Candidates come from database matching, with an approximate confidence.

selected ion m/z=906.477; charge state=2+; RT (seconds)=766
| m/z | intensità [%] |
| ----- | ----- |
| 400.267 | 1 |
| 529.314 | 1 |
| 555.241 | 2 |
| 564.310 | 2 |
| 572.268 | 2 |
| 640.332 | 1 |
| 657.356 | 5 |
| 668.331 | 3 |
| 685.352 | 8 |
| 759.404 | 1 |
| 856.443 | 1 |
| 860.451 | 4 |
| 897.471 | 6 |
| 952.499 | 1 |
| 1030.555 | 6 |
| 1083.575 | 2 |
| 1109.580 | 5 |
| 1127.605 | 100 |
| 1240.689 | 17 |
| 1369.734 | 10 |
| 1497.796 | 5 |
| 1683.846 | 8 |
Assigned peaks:
400.267 → y3+
529.314 → y4+
759.404 → y6+
860.451 → y7+
1030.555 → y9+
1127.605 → y10+
564.310 → y10++
1240.689 → y11+
1369.734 → y12+
1497.796 → y13+
1683.846 → y15+
572.268 → b5+
685.352 → b6+
952.499 → b9+
555.241 → b5-NH3+
668.331 → b6-NH3+
657.356 → a6+
897.471 → prec-H2O++
Putative peptide: KGEQELPGLTTEEKPR - secure, 99%
Molecular formula: C77H130N22O28
Monoisotopic mass: 1810.9425 Da
Share of listed intensity explained: 95%
Order not shown by the fragments: G2-E3, G8-L9, T11-E12, K14-R16

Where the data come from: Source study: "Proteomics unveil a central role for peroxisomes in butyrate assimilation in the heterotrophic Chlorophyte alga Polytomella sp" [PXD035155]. Organism of origin: Polytomella sp. SAG 198.80. Conditions of this sample: strain: SAG 198.80; material: cells; medium: HAP medium with acetate (1 gC/L); time: exponential growth phase. Proteolytic enzyme: trypsin. The measurements were made on Q Exactive HF.